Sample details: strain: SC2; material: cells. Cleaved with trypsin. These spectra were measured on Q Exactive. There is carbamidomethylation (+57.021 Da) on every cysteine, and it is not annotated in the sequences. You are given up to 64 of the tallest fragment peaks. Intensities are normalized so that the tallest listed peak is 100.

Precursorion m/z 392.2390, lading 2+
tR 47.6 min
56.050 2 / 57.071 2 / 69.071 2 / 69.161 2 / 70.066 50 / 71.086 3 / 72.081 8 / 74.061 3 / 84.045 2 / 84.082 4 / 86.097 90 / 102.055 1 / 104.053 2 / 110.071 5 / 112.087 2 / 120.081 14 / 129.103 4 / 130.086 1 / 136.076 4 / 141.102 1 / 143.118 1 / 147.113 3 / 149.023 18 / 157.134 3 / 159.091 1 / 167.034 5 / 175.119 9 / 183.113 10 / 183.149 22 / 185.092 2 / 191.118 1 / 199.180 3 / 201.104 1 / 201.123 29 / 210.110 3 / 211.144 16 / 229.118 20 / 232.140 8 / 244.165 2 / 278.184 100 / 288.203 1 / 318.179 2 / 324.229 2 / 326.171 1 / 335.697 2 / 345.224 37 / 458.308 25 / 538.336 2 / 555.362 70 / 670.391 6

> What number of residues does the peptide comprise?
7 amino acid residues.

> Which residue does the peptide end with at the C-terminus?
The residue is arginine (R).

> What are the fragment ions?
175.12 y1 +R; 232.14 y2 +G; 345.22 y3 +I; 458.31 y4 +L; 555.36 y5 +P; 278.18 y5 2+; 670.39 y6 +D; 335.70 y6 2+; 229.12 b2 +ID; 326.17 b3 +P; 538.34 y5-NH3; 201.12 a2; 183.15 PL-CO internal; 211.14 PL internal; 324.23 PLI internal; 70.07 Imm-P; 86.10 Imm-L/I; 112.09 Imm-R-NH3

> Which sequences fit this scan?
IDPLIGR
Estimated probability: 99%